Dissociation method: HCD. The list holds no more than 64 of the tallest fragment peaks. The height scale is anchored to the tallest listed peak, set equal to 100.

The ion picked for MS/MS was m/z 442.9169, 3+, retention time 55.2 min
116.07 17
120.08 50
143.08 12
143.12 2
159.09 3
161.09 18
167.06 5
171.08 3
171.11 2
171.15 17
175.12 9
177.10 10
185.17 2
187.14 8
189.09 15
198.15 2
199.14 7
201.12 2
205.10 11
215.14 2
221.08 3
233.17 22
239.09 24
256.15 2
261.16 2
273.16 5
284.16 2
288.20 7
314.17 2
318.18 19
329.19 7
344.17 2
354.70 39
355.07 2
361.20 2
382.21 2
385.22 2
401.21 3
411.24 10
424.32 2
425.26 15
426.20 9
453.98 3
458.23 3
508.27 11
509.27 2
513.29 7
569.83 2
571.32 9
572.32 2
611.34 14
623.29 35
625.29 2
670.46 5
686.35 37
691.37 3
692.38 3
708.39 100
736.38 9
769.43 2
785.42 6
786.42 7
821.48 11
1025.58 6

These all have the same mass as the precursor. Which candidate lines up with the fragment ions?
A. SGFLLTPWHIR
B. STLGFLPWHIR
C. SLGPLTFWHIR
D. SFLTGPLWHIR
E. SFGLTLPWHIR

STLGFLPWHIR, candidate B.

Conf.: 99%
What each peak is:
y5: 708.39
immonium F: 120.08
y5^2: 354.70
internal FL-CO: 233.17
internal LGF: 318.18
a2: 161.09
b2: 189.09
y3: 425.26
y4: 611.34
internal GF: 205.10
y6: 821.48
y6^2: 411.24
internal GF-CO: 177.10
y1: 175.12
internal TL-CO: 187.14
y8^2: 513.29
y2: 288.20
y8: 1025.58
b2-H2O: 171.08
immonium W: 159.09
y5-NH3: 691.37
internal LG: 171.11
y9^2: 569.83
b3-H2O: 284.16
internal FL: 261.16
internal TL: 215.14
internal LG-CO: 143.12